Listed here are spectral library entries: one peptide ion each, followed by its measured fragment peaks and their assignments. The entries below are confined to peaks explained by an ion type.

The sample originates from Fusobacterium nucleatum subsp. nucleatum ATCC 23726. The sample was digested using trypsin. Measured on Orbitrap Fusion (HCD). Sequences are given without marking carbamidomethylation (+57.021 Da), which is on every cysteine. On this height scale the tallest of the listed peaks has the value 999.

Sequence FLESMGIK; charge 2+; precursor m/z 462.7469
102.055[47] (imm E) | 104.053[30] (imm M)
120.081[999] (imm F) | 129.102[82] (y1-H2O)
130.086[62] (y1-NH3) | 147.113[132] (y1)
215.139[199] (int LE-CO) | 233.165[327] (a2)
243.134[62] (int LE) | 260.197[53] (y2)
261.160[33] (b2) | 276.102[67] (int SMG)
317.219[127] (y3) | 405.144[75] (int ESMG)
448.259[63] (y4) | 535.291[113] (y5)
646.323[66] (y6-H2O) | 664.334[185] (y6)
777.417[78] (y7)
How sure: near certain

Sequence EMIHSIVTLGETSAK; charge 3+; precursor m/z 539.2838
147.113[491] (y1) | 233.096[225] (a2)
305.183[224] (y3) | 406.231[258] (y4)
580.255[435] (b5-H2O) | 592.295[999] (y6)
598.267[231] (b5) | 693.339[459] (b6-H2O)
705.380[341] (y7) | 806.427[328] (y8)
How sure: near certain

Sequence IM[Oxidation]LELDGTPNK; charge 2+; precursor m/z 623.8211
129.102[250] (y1-H2O) | 130.086[97] (y1-NH3)
147.113[188] (y1) | 197.129[187] (b2-CH4SO)
212.103[193] (int PN) | 215.139[145] (int LE-CO)
233.132[171] (a2) | 243.134[101] (int LE)
261.127[506] (b2) | 261.156[203] (y2)
340.199[114] (y3-H2O) | 341.183[179] (y3-NH3)
358.209[999] (y3) | 374.211[103] (b3)
390.170[98] (int M[Oxidation]LE) | 498.268[128] (y5-H2O)
516.279[209] (y5) | 631.306[162] (y6)
744.391[216] (y7) | 855.422[94] (y8-H2O)
873.433[203] (y8) | 968.505[74] (y9-H2O)
986.517[343] (y9)
How sure: near certain